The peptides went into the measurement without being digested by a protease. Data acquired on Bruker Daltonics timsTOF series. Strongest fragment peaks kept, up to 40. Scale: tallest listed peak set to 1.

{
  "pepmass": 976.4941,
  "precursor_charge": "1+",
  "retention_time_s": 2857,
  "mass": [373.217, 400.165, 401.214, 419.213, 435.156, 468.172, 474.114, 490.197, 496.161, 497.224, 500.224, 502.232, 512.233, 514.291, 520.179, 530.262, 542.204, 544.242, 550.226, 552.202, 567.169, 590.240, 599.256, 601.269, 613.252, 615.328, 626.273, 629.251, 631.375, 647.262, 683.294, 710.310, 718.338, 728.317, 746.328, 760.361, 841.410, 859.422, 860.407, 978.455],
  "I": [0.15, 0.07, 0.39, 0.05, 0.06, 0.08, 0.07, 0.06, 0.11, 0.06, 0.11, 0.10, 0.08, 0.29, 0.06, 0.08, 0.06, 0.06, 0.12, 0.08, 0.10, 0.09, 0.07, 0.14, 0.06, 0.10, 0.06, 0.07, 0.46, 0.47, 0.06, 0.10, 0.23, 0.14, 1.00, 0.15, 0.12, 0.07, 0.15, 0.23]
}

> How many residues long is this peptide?
Number of residues: 9.

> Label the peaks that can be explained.
  631.375 y6
  590.240 b5
  647.262 b6
  746.328 b7
  629.251 b6-H2O
  728.317 b7-H2O
  718.338 a7
  401.214 internal PFGV
  514.291 internal PFGVI

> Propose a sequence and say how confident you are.
SEEPFGVIV (99%)

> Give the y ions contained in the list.
y6.